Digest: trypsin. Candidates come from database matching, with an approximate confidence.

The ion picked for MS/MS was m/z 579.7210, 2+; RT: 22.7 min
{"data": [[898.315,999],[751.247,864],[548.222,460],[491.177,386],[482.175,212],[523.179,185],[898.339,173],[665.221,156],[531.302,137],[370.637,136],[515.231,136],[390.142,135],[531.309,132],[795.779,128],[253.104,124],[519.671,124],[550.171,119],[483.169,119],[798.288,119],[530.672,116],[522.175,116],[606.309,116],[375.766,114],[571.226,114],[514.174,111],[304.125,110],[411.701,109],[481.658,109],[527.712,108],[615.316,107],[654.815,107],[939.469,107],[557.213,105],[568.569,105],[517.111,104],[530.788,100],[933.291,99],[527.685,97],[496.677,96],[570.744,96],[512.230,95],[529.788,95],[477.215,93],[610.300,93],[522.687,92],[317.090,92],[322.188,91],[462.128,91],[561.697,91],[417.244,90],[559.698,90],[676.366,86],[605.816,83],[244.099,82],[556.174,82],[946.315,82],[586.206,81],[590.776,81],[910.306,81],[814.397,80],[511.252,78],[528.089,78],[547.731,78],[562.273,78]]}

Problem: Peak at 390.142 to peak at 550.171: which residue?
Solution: A difference of 160.029 is observed; it matches cysteine (C) with carbamidomethylation, residue mass 160.031.

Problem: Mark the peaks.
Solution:
y2 +Y(ph)K	390.142
y3 +C(cam)	550.171
y5 +SN	751.247
y6 +F	898.315
y7²⁺ +M(ox)	523.179
y7-CH4SO²⁺	491.177
y7-H2O²⁺	514.174
b4-H2O	477.215

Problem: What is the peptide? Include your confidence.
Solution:
#1 LM(ox)FSNC(cam)Y(ph)K [99%]

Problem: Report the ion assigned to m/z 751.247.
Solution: That peak, m/z 751.247, is y5: the last 5 residues (SNCYK), charge 1+.